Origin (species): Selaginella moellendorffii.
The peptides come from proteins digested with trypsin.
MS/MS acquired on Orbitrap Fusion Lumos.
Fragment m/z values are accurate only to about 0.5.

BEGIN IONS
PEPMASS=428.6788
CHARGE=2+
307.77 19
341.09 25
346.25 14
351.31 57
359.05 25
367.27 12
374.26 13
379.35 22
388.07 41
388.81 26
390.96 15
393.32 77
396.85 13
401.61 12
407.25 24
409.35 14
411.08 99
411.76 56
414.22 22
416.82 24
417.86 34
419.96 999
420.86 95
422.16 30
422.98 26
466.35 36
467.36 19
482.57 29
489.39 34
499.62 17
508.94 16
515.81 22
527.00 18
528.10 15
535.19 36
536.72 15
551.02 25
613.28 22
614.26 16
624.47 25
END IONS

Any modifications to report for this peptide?
Reportable modification: yes; oxidation on M6.

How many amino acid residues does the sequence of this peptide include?
Residues: 7.

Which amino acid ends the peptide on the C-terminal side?
K = lysine.

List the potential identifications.
- QDFDGM[+15.9949]K	0.90

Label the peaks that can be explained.
351.31  y3+ +GM[+15.9949]K
466.35  y4+ +D
613.28  y5+ +F
419.96  prec-H2O++

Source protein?
NAD-dependent epimerase/dehydratase domain-containing protein (SELMODRAFT_110839, D8S7Z7), residues 93 to 99 (not unique: other genes encoding it, 1).

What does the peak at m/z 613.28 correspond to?
The ion at m/z 613.28 is y5+, corresponding to the last 5 residues (FDGMK), charge 1+.

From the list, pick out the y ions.
y3, y4 and y5.

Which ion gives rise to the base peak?
You are looking at prec-H2O++ at m/z 419.96, which corresponds to the whole peptide after loss of water.